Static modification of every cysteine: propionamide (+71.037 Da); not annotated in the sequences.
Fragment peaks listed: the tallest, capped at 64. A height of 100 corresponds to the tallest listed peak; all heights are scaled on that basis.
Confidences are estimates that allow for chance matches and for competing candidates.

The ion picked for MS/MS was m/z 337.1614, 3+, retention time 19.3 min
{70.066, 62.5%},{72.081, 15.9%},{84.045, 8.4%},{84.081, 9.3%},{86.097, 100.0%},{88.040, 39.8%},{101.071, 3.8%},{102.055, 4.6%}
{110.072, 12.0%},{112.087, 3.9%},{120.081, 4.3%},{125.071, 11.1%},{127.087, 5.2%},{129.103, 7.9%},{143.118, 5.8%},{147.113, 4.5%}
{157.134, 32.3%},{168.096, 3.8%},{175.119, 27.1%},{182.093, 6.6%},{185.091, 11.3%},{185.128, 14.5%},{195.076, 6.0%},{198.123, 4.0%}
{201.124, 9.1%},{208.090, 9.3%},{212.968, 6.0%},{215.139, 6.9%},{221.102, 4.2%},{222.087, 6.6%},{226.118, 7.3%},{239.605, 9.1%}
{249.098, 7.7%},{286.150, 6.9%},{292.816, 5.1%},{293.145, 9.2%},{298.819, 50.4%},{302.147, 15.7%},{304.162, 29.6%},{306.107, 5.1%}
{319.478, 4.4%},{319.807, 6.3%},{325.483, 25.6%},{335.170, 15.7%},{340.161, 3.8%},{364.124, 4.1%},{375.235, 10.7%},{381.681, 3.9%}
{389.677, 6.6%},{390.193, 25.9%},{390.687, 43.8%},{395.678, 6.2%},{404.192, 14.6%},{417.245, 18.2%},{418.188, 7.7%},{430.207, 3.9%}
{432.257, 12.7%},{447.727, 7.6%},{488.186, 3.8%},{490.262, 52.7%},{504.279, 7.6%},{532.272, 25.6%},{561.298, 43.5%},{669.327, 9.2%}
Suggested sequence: DPQHDLER (confidence 99%)
PTMs: none | Monoisotopic mass: 1008.4625 Da | Mass error: -0.1 ppm | Intensity explained: 56% | Neutral mass: 1008.462 Da
Annotation: y1 +R = 175.119; y2 +E = 304.162; y3 +L = 417.245; y4 +D = 532.272; y5 +H = 669.327; y5^2+ = 335.170; y7^2+ +PQ = 447.727; y7^3+ = 298.819; b4^2+ = 239.605; b7^2+ +DLE = 418.188; y2-H2O = 286.150; y6-H2O^2+ = 390.193; y6-NH3^2+ = 390.687; b2-H2O = 195.076; a1 = 88.040; a2 = 185.091; internal PQ-CO = 198.123; internal PQ = 226.118; immonium P = 70.066; immonium E-H2O = 84.045; immonium L/I = 86.097; immonium Q = 101.071; immonium E = 102.055; immonium H = 110.072; immonium R-NH3 = 112.087

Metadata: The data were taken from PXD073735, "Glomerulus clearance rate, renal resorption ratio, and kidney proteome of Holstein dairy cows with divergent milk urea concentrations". Organism: Bos taurus. Sample details: strain: German Holstein; material: kidney cortex and medulla; medium: total mixed ration, 15% crude protein. The digest was prepared with trypsin. Instrument | Q Exactive HF.